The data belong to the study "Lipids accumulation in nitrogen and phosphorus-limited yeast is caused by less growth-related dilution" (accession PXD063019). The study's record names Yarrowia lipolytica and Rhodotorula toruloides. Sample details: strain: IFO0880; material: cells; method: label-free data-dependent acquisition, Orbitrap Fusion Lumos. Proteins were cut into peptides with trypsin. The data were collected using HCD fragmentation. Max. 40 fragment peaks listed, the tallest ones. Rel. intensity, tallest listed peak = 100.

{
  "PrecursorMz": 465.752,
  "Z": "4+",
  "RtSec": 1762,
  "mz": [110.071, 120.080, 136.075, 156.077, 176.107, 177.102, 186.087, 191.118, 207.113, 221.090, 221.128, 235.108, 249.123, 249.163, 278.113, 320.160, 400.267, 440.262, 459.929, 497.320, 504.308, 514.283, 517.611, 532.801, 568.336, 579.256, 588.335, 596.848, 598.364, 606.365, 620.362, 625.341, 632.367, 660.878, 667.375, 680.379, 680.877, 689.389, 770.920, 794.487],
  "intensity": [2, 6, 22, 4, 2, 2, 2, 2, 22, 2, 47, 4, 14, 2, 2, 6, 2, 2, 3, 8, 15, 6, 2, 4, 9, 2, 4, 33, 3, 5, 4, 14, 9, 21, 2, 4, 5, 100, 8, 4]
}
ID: TFAYGGAGQGRPVTPPRK [0.98]
Theoretical neutral mass: 1858.9802 Da
Matched intensity: 89%
Bonds covered: 12 of 17
Residues the ladder does not order: T1-F2, G10-R11, P12-V13, P16-K18
Peaks accounted for: y14++ at 689.39 | a2 at 221.13 | y11++ at 596.85 | imm. Y at 136.08 | internal AY-CO at 207.11 | y13++ at 660.88 | y9++ at 504.31 | b2 at 249.12 | y10++ at 568.34 | y12++ at 632.37 | y15++ at 770.92 | y4 at 497.32 | imm. F at 120.08 | y15+++ at 514.28 | b3 at 320.16 | y14-NH3++ at 680.88 | internal AY at 235.11 | y14-H2O++ at 680.38 | y7 at 794.49 | y11-NH3++ at 588.34 | y14+++ at 459.93 | y5 at 598.36 | internal YGG at 278.11 | internal YG at 221.09 | y3 at 400.27 | y4++ at 249.16 | internal GQ at 186.09 | b6-H2O at 579.26